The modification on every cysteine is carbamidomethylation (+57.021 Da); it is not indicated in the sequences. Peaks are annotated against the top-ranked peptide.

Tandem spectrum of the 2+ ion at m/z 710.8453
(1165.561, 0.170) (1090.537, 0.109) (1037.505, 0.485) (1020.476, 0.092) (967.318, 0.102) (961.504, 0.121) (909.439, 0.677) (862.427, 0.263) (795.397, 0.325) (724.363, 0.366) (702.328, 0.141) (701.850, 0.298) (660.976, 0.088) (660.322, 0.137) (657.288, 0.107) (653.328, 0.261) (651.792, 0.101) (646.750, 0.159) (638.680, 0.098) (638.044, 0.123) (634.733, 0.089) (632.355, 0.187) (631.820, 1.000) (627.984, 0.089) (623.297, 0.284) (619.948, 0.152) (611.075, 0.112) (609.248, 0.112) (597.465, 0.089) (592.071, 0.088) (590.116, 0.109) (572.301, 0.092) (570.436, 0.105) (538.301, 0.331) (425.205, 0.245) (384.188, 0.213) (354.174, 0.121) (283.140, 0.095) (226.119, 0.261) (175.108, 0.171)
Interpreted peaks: 226.119 (int PQ), 283.140 (int GPQ), 354.174 (y6-NH3^2), 384.188 (b4), 538.301 (y4), 623.297 (y11-NH3^2), 631.820 (y11^2), 653.328 (y5), 660.322 (y12^2), 701.850 (p-H2O^2), 702.328 (p-NH3^2), 724.363 (y6), 795.397 (y7), 909.439 (y8), 1020.476 (y9-NH3), 1037.505 (y9), 1165.561 (y10)
Possible peptides:
- TGPQQNAADLSYR	0.99
PTMs: none
Elemental formula: C59H93N19O22
Explained intensity: 64%
Cleavages seen: 9 of 12
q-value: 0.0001
From protein: Membrane protein, putative (TGME49_281950, A0A125YPJ3)
Location: 34-46
Residues whose order the peaks leave open: L10-R13

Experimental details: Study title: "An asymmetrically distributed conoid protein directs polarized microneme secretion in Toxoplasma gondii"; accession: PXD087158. Organism: Toxoplasma gondii ME49. The sample: extract: streptavidin enrichment of biotinylated proteins, in-gel tryptic digest. Proteolytic enzyme: trypsin.